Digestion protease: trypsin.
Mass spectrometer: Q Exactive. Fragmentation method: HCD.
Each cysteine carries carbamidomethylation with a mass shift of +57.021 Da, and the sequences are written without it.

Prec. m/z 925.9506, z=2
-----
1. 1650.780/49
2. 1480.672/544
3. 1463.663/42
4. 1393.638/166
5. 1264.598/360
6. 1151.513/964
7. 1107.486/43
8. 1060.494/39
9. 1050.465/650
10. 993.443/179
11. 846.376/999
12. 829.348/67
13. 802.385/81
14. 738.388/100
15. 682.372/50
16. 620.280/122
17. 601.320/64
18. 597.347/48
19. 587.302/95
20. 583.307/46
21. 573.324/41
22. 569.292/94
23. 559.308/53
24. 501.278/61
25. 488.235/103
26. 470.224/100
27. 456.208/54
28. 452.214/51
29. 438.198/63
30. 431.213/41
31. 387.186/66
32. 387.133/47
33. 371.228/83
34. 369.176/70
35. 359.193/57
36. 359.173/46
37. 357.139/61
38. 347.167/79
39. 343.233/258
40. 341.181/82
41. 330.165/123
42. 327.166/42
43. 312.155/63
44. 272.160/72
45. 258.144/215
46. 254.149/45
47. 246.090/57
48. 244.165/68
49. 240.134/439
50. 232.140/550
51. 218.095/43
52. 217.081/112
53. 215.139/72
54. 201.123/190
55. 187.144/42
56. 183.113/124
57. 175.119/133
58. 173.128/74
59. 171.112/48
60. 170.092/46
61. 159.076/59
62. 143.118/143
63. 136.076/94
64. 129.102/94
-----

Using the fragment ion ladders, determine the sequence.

The precursor is at m/z 925.9506, its charge is 2+, and its neutral mass is 1849.887 Da.

y series, read from the C-terminus, beginning at water plus a proton (19.018):
y1 175.119: +156.101 = R
y2 232.140: +57.021 = G
y3 347.167: +115.027 = D
y5 620.280: +273.113 = possibly C(+57.02) + L/I, or S + W
y7 846.376: +226.096 = possibly E + P
y8 993.443: +147.067 = F
y9 1050.465: +57.022 = G
y10 1151.513: +101.048 = T
y11 1264.598: +113.085 = L/I
y12 1393.638: +129.040 = E
y13 1480.672: +87.034 = S
y15 1650.780: +170.108 = possibly A + V, or G + L/I
What remains between the final y ion and the whole peptide (MH+)? 200.11 = possibly L/I + S, or T + V

b ladder from the N-terminus, baseline proton = 1.007:
b2 201.123: +200.116 = possibly L/I + S, or T + V
b3 258.144: +57.021 = G
b4 371.228: +113.084 = L/I
b6 587.302: +216.074 = possibly D + T, or E + S

These steps get as far as <gap 200.116>GLSELTGF<gap 226.096><gap 273.113>DGR, leaving the gaps open. Any L could be I.

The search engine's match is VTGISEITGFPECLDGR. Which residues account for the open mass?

VT weighs 200.116, for the gap of 200.116.
PE weighs 226.095, for the gap of 226.096.
C[Carbamidomethyl]L weighs 273.115, for the gap of 273.113.
The peptide's calculated mass is 1849.888 Da.

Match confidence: near certain
Identified fragments:
- 846.376: y7
- 1151.513: y10
- 1050.465: y9
- 232.140: y2
- 1480.672: y13
- 240.134: b3-H2O
- 1264.598: y11
- 343.233: a4
- 258.144: b3
- 201.123: b2
- 993.443: y8
- 1393.638: y12
- 143.118: int GI-CO
- 175.119: y1
- 183.113: b2-H2O
- 330.165: int ISE
- 620.280: y5
- 217.081: int SE
- 587.302: b6
- 569.292: b6-H2O
- 371.228: b4
- 347.167: y3
- 173.128: a2
- 272.160: int TGI
- 215.139: int IT
- 829.348: y7-NH3
- 387.186: int GISE
- 312.155: int ISE-H2O
- 159.076: int TG
- 359.193: int TGIS
- 559.308: a6
- 682.372: b7-H2O
- 1650.780: y15
- 171.112: int GI
- 387.133: int PEC
- 254.149: int TGI-H2O
- 187.144: int IT-CO
- 431.213: int SEIT